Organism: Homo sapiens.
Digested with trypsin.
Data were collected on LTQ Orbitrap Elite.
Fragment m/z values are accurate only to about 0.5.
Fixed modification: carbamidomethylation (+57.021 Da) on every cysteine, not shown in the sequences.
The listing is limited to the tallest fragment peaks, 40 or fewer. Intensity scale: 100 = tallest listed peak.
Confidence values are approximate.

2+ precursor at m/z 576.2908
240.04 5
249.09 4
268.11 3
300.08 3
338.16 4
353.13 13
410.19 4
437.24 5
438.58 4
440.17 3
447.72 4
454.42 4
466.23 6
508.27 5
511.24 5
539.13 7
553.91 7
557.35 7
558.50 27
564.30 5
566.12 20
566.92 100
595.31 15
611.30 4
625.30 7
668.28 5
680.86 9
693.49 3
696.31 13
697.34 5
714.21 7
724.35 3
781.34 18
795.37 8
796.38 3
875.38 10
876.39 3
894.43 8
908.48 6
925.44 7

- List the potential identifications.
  {"EQLGEEIDSK(+4)": "confident"}

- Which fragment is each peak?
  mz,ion
240.04,b_2-H2O
353.13,y_3 or b_3-H2O
410.19,b_4-H2O
447.72,y_8^2+
466.23,y_4
539.13,b_5-H2O
557.35,b_5
566.92,p-H2O^2+
595.31,y_5
668.28,b_6-H2O
724.35,y_6
781.34,y_7
894.43,y_8

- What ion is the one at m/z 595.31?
  The m/z 595.31 peak is y_5, meaning the last 5 residues (EIDSK), charge 1+.

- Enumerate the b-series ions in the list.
  b5.